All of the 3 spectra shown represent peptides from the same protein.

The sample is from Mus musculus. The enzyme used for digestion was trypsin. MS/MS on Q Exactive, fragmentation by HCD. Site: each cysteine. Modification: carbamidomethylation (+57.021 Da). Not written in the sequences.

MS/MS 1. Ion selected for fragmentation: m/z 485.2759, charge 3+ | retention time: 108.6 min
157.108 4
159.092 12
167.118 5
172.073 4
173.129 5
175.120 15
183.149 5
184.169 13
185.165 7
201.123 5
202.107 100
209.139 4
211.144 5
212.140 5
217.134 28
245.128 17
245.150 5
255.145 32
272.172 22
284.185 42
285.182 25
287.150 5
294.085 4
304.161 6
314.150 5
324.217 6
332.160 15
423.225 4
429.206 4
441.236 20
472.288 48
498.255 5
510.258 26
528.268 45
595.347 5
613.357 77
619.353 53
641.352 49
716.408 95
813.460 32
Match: RFHSLPPFSIPR
Confidence in the match: confident, 99%
Peak annotations: 157.108 = y1-18, 173.129 = internal SL-28, 175.120 = y1, 183.149 = internal LP-28, 201.123 = internal SL, 211.144 = internal LP, 217.134 = internal PF-28, 245.128 = internal PF, 255.145 = y2-17, 272.172 = y2, 287.150 = b2-17, 314.150 = internal PFS-18, 332.160 = internal PFS, 423.225 = b3-18, 441.236 = b3, 472.288 = y4, 510.258 = b4-18, 528.268 = b4, 613.357 = a5, 619.353 = y5, 641.352 = b5, 716.408 = y6, 813.460 = y7

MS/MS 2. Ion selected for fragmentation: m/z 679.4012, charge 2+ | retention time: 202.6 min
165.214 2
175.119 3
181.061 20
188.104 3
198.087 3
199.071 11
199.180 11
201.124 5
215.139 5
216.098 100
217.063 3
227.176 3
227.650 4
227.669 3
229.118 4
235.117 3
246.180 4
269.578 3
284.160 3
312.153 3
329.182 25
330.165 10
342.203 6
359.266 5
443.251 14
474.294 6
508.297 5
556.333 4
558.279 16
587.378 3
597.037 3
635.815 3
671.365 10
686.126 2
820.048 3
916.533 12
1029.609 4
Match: SQLITDIIDIVK
Confidence in the match: confident, 99%
Peak annotations: 188.104 = a2, 198.087 = b2-18, 199.071 = b2-17, 199.180 = internal LI-28, 201.124 = internal DI-28, 215.139 = internal IT, 216.098 = b2, 227.176 = internal LI, 229.118 = internal DI, 246.180 = y2, 312.153 = b3-17, 329.182 = b3, 330.165 = internal ITD, 342.203 = internal DII, 359.266 = y3, 443.251 = internal LITD, 474.294 = y4, 587.378 = y5, 916.533 = y8, 1029.609 = y9

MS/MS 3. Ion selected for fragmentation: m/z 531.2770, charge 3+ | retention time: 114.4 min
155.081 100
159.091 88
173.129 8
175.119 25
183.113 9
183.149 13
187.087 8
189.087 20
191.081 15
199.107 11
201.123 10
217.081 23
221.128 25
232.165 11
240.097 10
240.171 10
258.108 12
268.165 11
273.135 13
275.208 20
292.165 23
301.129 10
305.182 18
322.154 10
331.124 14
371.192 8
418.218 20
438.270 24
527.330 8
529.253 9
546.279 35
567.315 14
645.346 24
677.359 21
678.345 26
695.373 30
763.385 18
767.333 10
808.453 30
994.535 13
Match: GPLSENWIQEYKK
Confidence in the match: confident, 99%
Peak annotations: 155.081 = b2, 159.091 = Imm-W, 173.129 = internal LS-28, 183.113 = internal LS-18, 189.087 = internal SE-28, 201.123 = internal LS, 217.081 = internal SE, 240.097 = internal QE-18, 240.171 = a3, 258.108 = internal QE, 268.165 = b3, 273.135 = internal NW-28, 275.208 = y2, 292.165 = internal YK, 301.129 = internal NW, 331.124 = internal SEN, 371.192 = internal IQE, 438.270 = y3, 546.279 = y8-17(2+), 567.315 = y4, 677.359 = y5-18, 678.345 = y5-17, 695.373 = y5, 767.333 = b7-17, 808.453 = y6, 994.535 = y7

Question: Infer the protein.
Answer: Membrane-associated phosphatidylinositol transfer protein 2 (Pitpnm2, Q6ZPQ6).

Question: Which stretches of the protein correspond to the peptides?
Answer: SQLITDIIDIVK (134-145), GPLSENWIQEYKK (170-182), RFHSLPPFSIPR (762-773).

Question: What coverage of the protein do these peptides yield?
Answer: 3% of the protein: 37 of 1335 residues.